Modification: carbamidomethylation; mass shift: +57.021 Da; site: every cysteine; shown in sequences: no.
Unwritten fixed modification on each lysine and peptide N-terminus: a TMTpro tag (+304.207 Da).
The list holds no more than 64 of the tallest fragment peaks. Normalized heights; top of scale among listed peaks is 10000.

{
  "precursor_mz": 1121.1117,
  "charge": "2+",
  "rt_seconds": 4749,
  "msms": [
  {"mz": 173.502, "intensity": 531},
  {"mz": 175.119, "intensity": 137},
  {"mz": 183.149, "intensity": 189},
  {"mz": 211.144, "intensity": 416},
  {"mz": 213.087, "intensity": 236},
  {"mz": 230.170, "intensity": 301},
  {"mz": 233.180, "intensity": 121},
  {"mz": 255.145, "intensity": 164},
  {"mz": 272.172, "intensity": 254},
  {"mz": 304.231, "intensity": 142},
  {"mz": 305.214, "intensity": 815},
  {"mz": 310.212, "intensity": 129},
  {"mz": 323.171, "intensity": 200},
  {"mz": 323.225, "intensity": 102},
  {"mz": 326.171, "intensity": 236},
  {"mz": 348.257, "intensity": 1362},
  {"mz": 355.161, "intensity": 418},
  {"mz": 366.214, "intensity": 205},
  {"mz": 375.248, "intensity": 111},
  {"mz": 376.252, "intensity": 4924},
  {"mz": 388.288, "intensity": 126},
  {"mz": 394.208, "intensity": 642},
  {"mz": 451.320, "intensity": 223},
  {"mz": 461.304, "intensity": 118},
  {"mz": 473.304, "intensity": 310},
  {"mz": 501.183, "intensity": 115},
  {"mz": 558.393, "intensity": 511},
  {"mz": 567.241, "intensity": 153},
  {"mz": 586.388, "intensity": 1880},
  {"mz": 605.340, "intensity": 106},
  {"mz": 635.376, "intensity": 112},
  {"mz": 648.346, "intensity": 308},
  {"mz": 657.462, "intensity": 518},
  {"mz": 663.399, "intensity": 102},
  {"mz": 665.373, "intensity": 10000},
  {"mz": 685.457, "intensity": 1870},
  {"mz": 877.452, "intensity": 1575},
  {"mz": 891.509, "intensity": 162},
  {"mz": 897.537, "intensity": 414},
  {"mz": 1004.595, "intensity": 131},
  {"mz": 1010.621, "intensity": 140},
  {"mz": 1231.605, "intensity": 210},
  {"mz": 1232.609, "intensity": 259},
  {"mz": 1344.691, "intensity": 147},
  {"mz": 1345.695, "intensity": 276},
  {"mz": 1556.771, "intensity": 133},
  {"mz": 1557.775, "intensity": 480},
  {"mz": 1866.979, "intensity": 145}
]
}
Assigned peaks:
175.119,y1
272.172,y2
665.373,y7
877.452,y9
1231.605,y13
1344.691,y14
1556.771,y16
376.252,b1
473.304,b2
586.388,b3
685.457,b4
897.537,b6
1010.621,b7
255.145,y2-NH3
648.346,y7-NH3
348.257,a1
558.393,a3
657.462,a4
183.149,internal PL-CO
211.144,internal PL
213.087,internal PD
310.212,internal PLV
323.171,internal PGPA
326.171,internal PDI
355.161,internal PAAD
394.208,internal PGPAA
567.241,internal PAADPD
635.376,internal PLVPDI
305.214,cleaved tag
1232.609,y13 13C
Best hit: APLVPDIPAADPDPGPAAPR (very high, 99%)
Formula: C95[13C]7H162N24[15N]2O30 | Monoisotopic mass: 2240.2126 Da | Precursor error: -1.7 ppm | Intensity explained: 89% | Neutral mass: 2240.209 Da | Order taken from the database: P5-D6, P8-D11, P12-D13, P14-A18

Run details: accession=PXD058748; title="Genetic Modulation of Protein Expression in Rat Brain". Organism of origin: Rattus norvegicus. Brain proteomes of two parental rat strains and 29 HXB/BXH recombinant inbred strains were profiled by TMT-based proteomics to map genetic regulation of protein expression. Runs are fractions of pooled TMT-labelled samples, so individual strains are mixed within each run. Sample details: material: whole brain. Proteins were subjected to digestion with trypsin. Precursors were fragmented using HCD; instrument: Orbitrap Fusion.